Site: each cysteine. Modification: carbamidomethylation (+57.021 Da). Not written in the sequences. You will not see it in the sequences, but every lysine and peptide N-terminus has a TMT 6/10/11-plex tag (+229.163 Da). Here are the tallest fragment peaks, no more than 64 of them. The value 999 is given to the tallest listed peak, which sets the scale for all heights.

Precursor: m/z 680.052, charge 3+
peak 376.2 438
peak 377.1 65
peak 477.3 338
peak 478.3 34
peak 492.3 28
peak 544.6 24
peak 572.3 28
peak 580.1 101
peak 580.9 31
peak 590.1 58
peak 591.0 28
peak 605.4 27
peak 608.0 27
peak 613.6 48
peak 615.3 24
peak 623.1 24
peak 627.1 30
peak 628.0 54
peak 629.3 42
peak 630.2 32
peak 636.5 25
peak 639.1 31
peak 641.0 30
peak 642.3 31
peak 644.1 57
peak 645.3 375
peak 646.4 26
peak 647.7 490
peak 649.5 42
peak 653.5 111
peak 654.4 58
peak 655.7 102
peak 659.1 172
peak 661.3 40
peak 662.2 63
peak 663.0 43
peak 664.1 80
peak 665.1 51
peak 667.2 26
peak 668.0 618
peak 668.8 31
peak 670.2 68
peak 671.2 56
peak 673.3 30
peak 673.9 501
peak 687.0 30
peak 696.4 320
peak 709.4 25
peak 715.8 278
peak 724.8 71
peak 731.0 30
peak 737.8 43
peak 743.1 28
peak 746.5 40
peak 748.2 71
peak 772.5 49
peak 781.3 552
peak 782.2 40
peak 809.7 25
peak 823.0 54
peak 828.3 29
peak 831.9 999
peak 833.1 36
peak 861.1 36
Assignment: DASASLSGTSALTGLTK
Chance of being right: 0.90
Elemental formula: C81[13C]8H154N20[15N]2O31; Calculated monoisotopic mass: 2037.1359 Da; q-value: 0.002; From protein: Integrator complex subunit 1 (Ints1, Q6P4S8); Organism: Mus musculus; Observed mass: 2037.134 Da
Peak assignments: y1 at 376.2, y1 iso1 at 377.1, y2 at 477.3, y2 iso1 at 478.3, b11-H2O++ or y10-H2O++ at 580.1, b5 at 661.3, precursor-H2O+++ at 673.9, b13++ at 696.4, b14-H2O++ at 715.8, b15++ at 781.3, b16++ at 831.9

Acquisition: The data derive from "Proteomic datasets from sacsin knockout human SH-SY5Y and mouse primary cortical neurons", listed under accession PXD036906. Sample origin: Mus musculus. The sample was digested using trypsin. The method of fragmentation was CID. MS2 resolution: low (0.5 m/z tolerance).